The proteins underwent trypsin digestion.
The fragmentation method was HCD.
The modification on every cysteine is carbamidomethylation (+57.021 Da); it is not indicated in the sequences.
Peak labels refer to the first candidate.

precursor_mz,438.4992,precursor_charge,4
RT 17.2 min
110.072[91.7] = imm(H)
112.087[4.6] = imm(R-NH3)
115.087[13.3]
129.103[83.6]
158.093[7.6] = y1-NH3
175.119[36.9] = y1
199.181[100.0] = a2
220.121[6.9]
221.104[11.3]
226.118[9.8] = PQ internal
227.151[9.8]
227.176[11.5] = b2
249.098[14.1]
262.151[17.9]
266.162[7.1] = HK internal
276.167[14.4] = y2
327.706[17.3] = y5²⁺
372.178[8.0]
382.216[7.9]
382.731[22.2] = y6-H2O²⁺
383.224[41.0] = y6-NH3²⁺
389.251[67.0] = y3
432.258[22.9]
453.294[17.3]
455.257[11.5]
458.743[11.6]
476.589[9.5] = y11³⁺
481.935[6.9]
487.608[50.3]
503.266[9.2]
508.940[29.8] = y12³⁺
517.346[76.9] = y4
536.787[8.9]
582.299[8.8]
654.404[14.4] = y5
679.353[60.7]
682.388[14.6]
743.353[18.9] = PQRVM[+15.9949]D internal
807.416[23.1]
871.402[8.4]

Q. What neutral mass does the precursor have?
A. Result 1749.968 Da; calc: (m/z − 1.00728) × 4.

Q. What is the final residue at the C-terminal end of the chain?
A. Residue: arginine (R).

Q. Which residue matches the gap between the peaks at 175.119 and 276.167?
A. Subtraction gives 101.048, which matches the residue mass of threonine (T) (101.048).

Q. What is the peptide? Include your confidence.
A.
* LIPQRVM[+15.9949]DQHKLTR 0.99

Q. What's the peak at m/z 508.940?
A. mz=508.940; ion=y12³⁺; description=the last 12 residues (PQRVMDQHKLTR), charge 3+

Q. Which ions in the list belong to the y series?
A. y1, y2, y3, y4, y5, y11 and y12.

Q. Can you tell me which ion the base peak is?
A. What appears at m/z 199.181 is a2, namely the first 2 residues (LI), charge 1+, minus CO.